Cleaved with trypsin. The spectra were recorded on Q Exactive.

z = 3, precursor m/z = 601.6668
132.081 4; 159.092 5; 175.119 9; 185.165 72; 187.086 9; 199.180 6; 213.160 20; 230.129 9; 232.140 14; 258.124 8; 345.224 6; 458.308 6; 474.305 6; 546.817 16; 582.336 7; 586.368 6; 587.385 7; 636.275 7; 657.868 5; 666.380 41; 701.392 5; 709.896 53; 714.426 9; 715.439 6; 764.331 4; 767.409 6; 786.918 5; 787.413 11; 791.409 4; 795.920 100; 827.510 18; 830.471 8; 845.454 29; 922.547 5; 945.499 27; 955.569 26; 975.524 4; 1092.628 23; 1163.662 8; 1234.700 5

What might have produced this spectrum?
IVGDSPAAHQLQQLIGR
Reliability: 0.99

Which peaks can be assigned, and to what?
175.119 [y(1)+], 185.165 [a(2)+], 213.160 [b(2)+], 232.140 [y(2)+], 345.224 [y(3)+], 458.308 [y(4)+], 546.817 [y(9)++], 582.336 [y(10)++], 586.368 [y(5)+], 657.868 [y(12)-NH3++], 666.380 [y(12)++], 709.896 [y(13)++], 714.426 [y(6)+], 767.409 [y(14)++], 786.918 [y(15)-H2O++], 787.413 [y(15)-NH3++], 795.920 [y(15)++], 827.510 [y(7)+], 845.454 [y(16)++], 955.569 [y(8)+], 1092.628 [y(9)+], 1163.662 [y(10)+], 1234.700 [y(11)+]

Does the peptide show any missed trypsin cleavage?
The peptide contains none.

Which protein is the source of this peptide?
Sigma-54-dependent Fis family transcriptional regulator (F7D13_00665, A0ABX6ED90, Methylocystis rosea), residues 142 to 158 (other genes whose proteins hold it: 1).

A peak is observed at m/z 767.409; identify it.
m/z 767.409 is assigned as y(14)++, that is, the last 14 residues (DSPAAHQLQQLIGR), charge 2+.

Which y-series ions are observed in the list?
y1, y2, y3, y4, y5, y6, y7, y8, y9, y10, y11, y12, y13, y14, y15 and y16.